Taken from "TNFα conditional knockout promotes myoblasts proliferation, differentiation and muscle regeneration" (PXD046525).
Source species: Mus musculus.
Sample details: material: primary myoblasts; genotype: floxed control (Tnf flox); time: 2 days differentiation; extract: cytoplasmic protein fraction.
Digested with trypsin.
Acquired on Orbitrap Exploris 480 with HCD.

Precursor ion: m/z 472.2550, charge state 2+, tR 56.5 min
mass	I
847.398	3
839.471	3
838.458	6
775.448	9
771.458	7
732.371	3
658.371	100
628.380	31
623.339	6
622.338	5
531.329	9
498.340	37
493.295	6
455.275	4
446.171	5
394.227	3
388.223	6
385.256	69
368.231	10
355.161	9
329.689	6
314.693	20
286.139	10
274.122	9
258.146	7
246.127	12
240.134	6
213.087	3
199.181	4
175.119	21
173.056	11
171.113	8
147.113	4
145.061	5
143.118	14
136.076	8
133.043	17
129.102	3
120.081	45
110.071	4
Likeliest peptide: DGLC[+57.0215]IPLR
Assignment confidence: confident
Could also be: none close
Molecular formula: C40H70N12O12S
Calculated mass: 942.4957 Da
Protein: Prolow-density lipoprotein receptor-related protein 1 (Lrp1, Q91ZX7)
Precursor neutral mass: 942.495 Da
Termini: one end was not made by the enzyme
Residues the ladder does not order: D1-G2, P6-L7
What each peak is:
y5: 658.371
y3: 385.256
y4: 498.340
y1: 175.119
immonium C(cam): 133.043
int. GL-CO: 143.118
int. LC[+57.0215]-CO: 246.127
b2: 173.056
b3: 286.139
y3-NH3: 368.231
int. LC[+57.0215]: 274.122
int. GL: 171.113
a3: 258.146
y6: 771.458
y5(2+): 329.689
a2: 145.061
b4: 446.171